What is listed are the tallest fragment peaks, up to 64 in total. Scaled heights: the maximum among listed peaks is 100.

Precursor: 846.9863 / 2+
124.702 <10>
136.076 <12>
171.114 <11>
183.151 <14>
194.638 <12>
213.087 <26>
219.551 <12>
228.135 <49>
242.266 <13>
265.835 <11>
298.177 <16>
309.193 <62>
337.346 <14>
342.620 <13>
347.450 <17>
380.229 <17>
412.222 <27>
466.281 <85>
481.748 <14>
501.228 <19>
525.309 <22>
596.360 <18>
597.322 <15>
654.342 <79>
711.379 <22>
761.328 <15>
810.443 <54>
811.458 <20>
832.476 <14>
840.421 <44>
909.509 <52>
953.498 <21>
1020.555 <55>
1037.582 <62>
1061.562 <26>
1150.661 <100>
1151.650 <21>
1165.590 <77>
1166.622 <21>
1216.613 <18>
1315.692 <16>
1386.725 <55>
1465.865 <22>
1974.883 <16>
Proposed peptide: VQTTLLQVVDNHVVK
Estimated probability: 99%
Runners-up: none close
PTMs: none
Chemical formula: C75H129N21O23
Precursor mass error: +0.6 ppm
Backbone bonds with an ion: 7 of 14
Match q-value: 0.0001
Neutral mass: 1691.958 Da
Order not fixed by the main ion series: V1-Q2, T3-L5, N11-K15
Peak annotations: 596.360 = y5, 711.379 = y6, 810.443 = y7, 909.509 = y8, 1037.582 = y9, 1150.661 = y10, 1465.865 = y13, 228.135 = b2, 1020.555 = y9-NH3, 412.222 = b4-H2O, 525.309 = b5-H2O

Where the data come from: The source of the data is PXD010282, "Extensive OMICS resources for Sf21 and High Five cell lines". The study's record names Spodoptera frugiperda and Trichoplusia ni. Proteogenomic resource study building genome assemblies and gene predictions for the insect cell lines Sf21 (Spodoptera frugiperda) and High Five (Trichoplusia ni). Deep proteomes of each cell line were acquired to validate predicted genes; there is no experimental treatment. The sample: strain: High Five; material: cells; extract: tryptic peptides, high pH reversed-phase prefractionated; method: MaxQuant Andromeda peak list, HCD FTMS. The digest was prepared with trypsin. These are deconvoluted peaks, so an ion of higher charge, the precursor included, can appear at its 1+ m/z.